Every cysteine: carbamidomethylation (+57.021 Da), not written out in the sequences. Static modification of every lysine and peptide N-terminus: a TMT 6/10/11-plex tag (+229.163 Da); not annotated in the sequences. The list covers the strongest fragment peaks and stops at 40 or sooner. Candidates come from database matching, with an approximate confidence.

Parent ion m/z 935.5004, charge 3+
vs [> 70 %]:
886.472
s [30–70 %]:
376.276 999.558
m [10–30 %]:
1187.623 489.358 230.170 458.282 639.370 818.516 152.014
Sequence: LDALEDLMGAPSQTSEVTDLLK - probable
Elemental formula: C116[13C]8H208N26[15N]2O42S
Monoisotopic mass: 2803.4931 Da
Precursor mass error: -4.9 ppm
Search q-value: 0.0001
Taxon: Danio rerio
Stretches of unproven order: L1-D2, A3-D6, M8-G9, A10-V17, T18-L20
Matched peaks:
y1 376.276
y2 489.358
y5 818.516
b2 458.282
b6 886.472
b7 999.558
b9 1187.623
intact tag 230.170

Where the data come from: The specimen is from Danio rerio. The protease here was trypsin. What were the spectra measured on? Q Exactive.